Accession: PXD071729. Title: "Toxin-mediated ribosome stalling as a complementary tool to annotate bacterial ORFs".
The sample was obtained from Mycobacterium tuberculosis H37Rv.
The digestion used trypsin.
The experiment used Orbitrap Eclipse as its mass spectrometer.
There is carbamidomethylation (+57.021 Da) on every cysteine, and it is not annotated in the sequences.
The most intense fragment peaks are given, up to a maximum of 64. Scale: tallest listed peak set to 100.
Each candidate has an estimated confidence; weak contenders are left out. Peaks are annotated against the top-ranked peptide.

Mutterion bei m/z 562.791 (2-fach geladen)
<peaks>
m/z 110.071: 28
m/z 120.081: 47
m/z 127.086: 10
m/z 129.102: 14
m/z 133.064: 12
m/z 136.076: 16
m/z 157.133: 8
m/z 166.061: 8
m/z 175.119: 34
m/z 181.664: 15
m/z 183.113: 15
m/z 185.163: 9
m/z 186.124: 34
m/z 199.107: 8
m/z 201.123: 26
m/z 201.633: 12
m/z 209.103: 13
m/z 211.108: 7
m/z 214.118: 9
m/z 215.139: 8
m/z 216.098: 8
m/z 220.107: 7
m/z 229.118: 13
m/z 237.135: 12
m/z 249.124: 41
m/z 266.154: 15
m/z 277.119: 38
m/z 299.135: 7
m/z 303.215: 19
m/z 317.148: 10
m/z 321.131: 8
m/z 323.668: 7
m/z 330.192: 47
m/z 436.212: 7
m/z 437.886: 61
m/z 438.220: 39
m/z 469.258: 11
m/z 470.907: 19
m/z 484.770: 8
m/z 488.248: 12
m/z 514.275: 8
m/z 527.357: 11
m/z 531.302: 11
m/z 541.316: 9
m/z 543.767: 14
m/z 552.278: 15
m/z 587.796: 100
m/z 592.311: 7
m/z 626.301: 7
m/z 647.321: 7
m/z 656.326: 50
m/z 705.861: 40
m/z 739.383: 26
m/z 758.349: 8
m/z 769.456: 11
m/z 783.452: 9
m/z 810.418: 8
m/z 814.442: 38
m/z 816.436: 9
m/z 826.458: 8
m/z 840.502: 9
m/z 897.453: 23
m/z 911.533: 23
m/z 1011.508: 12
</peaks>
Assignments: y6 592.311, y7 739.383, y8 810.418, y9 897.453, y10 1011.508, y1-H2O 129.102, y5-NH3 488.248, b2-NH3 211.108, F immonium 120.081
ID: LNSAFSFGGPK [good]
Mods: none | Molecular formula: C52H77N13O15 | Calculated monoisotopic mass: 1123.5662 Da | Matched intensity: 13% | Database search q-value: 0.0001 | From protein: Conserved protein (Rv0822c, I6WZI4) | Species: Mycobacterium tuberculosis | Order taken from the database: S6-K11